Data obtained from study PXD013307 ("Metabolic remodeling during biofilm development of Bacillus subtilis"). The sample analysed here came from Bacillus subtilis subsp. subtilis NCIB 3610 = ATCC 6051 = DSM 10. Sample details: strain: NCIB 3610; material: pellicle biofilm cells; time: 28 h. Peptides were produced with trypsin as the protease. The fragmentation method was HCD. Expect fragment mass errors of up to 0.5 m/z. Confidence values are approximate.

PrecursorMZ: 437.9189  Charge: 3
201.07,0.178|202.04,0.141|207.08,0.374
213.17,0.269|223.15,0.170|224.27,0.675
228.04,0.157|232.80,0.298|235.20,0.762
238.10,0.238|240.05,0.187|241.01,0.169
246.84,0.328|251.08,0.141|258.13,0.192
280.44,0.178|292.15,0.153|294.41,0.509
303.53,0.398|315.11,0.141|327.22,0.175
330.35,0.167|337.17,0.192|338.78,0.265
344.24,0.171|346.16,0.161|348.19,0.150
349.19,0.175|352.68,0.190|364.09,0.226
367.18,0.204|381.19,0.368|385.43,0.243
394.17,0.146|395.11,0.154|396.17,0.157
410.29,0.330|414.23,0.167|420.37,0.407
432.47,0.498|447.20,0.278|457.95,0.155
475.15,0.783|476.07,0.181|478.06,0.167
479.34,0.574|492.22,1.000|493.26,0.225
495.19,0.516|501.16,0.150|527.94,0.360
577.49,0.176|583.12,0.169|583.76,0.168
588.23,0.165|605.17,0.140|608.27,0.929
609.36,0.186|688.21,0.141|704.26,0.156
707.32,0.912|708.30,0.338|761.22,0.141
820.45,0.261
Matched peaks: b4^2+ at 246.84 | b2 at 258.13 | b5^2+ at 303.53 | b3-H2O at 337.17 | b6^2+ at 352.68 | y3 at 381.19 | b4-NH3 at 475.15 | b4-NH3 13C at 476.07 | y8^2+ at 479.34 | b4 at 492.22 | b4 13C at 493.26 | y4 at 495.19 | y9^2+ at 527.94 | y5 at 608.27 | y5 13C at 609.36 | y6 at 707.32 | y6 13C at 708.30 | y7 at 820.45
Potential peptides:
* KEPHIVINSFK, 99%
PTMs: none
Formula: C61H98N16O16
Mass error: +0.2 ppm
Matched intensity: 43%
Bonds covered: 7 of 10
Source protein: Uncharacterized MFS-type transporter YxiO (yxiO, P42306)
Organism: Bacillus subtilis